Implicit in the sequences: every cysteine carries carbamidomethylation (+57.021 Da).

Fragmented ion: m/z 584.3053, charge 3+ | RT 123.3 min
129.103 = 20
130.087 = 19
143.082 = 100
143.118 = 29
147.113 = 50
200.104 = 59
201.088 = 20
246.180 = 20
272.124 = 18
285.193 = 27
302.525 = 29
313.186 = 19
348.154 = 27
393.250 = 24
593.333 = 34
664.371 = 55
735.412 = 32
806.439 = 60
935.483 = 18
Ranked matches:
1. AAGLLENFEAAAAEFVK (confidence 99%)
Mods: none
Formula: C80H123N19O25
Calculated monoisotopic mass: 1749.8938 Da
Error: +0.2 ppm
Matched intensity: 91%
Neutral mass: 1749.894 Da
What each peak is:
129.10	y(1)-18
130.09	y(1)-17
143.08	b(2)
147.11	y(1)
200.10	b(3)
201.09	int(EA)
246.18	y(2)
272.12	int(EAA)
285.19	a(4)
313.19	b(4)
348.15	int(FEA)
393.25	y(3)
593.33	y(5)
664.37	y(6)
735.41	y(7)
806.44	y(8)
935.48	y(9)

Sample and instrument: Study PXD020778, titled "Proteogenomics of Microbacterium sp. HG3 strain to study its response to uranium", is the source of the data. Species: Microbacterium sp. Conditions of this sample: strain: HG3. The sample was digested using trypsin. Data acquired on Q Exactive HF.